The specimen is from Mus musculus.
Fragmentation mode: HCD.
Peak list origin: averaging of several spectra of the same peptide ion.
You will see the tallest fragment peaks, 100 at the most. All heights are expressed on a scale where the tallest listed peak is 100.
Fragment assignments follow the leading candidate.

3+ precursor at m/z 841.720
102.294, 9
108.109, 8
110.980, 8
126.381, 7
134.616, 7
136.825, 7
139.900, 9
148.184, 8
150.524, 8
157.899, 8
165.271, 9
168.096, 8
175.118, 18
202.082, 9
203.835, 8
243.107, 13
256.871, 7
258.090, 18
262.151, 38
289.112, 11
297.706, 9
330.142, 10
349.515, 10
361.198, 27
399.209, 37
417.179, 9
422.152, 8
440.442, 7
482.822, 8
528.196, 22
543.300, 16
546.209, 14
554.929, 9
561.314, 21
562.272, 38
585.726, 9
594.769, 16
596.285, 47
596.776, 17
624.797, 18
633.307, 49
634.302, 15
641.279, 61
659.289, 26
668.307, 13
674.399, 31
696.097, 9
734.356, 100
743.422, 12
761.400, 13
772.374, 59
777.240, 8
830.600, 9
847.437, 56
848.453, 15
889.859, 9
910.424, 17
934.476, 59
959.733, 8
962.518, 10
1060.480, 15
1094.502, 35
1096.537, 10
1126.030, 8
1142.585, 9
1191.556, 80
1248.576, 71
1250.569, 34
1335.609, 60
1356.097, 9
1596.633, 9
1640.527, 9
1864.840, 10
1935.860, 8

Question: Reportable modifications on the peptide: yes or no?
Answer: The answer is yes: an iTRAQ 4-plex tag on the N-terminus, phosphorylation on S1 and carbamidomethylation on C13.

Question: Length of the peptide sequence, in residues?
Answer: Peptide length = 21 residues.

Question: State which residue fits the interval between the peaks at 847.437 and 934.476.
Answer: Difference 87.039, in line with serine (S) (residue mass 87.032).

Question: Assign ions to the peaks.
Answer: {"175.12": "y1 +R", "262.15": "y2 +S", "399.21": "y3 +H", "562.27": "y4 +Y", "633.31": "y5 +A", "734.36": "y6 +T", "847.44": "y7 +L", "934.48": "y8 +S", "1094.50": "y9 +C[+57.0215]", "1191.56": "y10 +P", "596.29": "y10^2+", "1248.58": "y11 +G", "624.80": "y11^2+", "1335.61": "y12 +S", "668.31": "y12^2+", "1864.84": "y17", "546.21": "b3 +[+144.1021]-S[+79.9663]FS", "659.29": "b4 +L", "772.37": "b5 +L", "1060.48": "b8 +SSN", "361.20": "b2-H3PO4", "528.20": "b3-H2O", "561.31": "b4-H3PO4", "641.28": "b4-H2O", "674.40": "b5-H3PO4", "848.45": "b7-H3PO4", "1126.03": "b20-H3PO4^2+", "202.08": "internal SN", "243.11": "internal NQ", "258.09": "internal PC[+57.0215]", "289.11": "internal SSN", "330.14": "internal SNQ", "634.30": "y5 isotope"}

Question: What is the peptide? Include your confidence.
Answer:
* [+144.1021]-S[+79.9663]FSLLSSNQSGPC[+57.0215]SLTAYHSR (99%)

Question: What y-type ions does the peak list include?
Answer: y1, y2, y3, y4, y5, y6, y7, y8, y9, y10, y11, y12 and y17.